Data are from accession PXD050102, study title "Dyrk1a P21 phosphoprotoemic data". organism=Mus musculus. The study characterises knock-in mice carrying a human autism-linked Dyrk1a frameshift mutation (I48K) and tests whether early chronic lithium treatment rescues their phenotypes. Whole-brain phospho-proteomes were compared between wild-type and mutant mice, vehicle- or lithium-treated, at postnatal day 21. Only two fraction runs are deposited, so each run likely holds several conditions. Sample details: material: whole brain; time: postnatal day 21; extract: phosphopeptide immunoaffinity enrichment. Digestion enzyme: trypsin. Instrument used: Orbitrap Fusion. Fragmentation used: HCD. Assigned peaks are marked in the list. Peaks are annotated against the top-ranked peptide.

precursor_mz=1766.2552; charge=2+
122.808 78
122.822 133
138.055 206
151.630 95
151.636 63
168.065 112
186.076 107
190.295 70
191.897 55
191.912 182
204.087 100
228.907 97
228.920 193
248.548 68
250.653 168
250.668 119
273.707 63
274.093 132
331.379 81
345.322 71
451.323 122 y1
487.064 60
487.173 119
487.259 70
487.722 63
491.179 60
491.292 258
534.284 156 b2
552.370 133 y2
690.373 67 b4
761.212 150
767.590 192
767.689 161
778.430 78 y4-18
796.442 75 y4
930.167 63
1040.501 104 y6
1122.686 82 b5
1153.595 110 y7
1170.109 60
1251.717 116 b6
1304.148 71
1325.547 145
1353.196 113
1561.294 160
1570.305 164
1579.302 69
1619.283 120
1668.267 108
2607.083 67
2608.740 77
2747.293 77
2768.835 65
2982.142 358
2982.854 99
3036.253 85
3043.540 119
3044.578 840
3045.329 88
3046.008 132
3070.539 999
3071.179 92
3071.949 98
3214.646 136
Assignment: (+304.21)-NDGVK(+304.21)ES(+79.97)S(+79.97)ES(+79.97)TNTT(+79.97)IEDEDTK(+304.21) (prob. 10%) / (+304.21)-NDGVK(+304.21)ES(+79.97)S(+79.97)ES(+79.97)TNT(+79.97)TIEDEDTK(+304.21) (prob. 10%) / (+304.21)-NDGVK(+304.21)ES(+79.97)S(+79.97)ES(+79.97)T(+79.97)NTTIEDEDTK(+304.21) (prob. 5%) / (+304.21)-NDGVK(+304.21)ES(+79.97)SES(+79.97)T(+79.97)NTT(+79.97)IEDEDTK(+304.21) (prob. 5%)
Localization is not certain.